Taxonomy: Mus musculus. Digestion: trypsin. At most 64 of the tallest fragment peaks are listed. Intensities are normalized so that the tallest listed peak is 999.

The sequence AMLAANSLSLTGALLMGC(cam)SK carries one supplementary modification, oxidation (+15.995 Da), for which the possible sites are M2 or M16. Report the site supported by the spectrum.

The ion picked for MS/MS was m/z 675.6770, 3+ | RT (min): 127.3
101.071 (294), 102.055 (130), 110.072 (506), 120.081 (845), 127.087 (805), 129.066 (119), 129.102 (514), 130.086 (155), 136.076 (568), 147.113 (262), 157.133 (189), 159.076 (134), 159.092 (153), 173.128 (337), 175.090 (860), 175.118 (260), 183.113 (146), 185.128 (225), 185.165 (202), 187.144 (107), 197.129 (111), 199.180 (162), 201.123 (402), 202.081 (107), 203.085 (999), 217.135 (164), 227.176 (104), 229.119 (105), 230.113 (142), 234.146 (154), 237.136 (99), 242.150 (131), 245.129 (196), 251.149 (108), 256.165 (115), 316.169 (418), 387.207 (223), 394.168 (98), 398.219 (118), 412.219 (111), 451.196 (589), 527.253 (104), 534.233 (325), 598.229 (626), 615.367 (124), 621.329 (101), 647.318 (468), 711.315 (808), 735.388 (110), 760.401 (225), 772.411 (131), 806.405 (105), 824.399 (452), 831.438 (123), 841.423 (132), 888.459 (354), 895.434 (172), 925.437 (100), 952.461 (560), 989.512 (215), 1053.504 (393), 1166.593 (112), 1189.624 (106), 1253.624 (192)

Judged by b2 at 203.085, y5 at 598.229 and y6 at 711.315, the fit is to M16 and not to M2. The modified residue is M16: AMLAANSLSLTGALLM(ox)GC(cam)SK.

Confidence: 99%
Assignments: 203.09 is b2 | 175.09 is a2 | 711.32 is y6 | 598.23 is y5 | 451.20 is y4 | 952.46 is y9 | 129.10 is y1-H2O | 647.32 is y6-CH4SO | 824.40 is y7 | 316.17 is b3 | 201.12 is internal-SL | 1053.50 is y10 | 888.46 is y9-CH4SO | 173.13 is internal-SL-CO | 534.23 is y5-CH4SO | 101.07 is internal-GA-CO | 147.11 is y1 | 760.40 is y7-CH4SO | 185.13 is internal-LA | 387.21 is b4 | 989.51 is y10-CH4SO | 245.13 is internal-ML | 1253.62 is y12 | 157.13 is internal-LA-CO | 895.43 is y8 | 217.14 is internal-ML-CO | 199.18 is internal-LL-CO | 130.09 is y1-NH3 | 234.15 is y2 | 183.11 is internal-SL-H2O | 230.11 is internal-TGA | 159.08 is internal-TG | 841.42 is b9-H2O | 772.41 is b8 | 242.15 is internal-GAL | 831.44 is y8-CH4SO | 129.07 is internal-GA | 256.17 is internal-LAA | 1166.59 is y11 | 202.08 is internal-NS | 1189.62 is y12-CH4SO | 527.25 is y10^2 | 227.18 is internal-LL | 394.17 is y3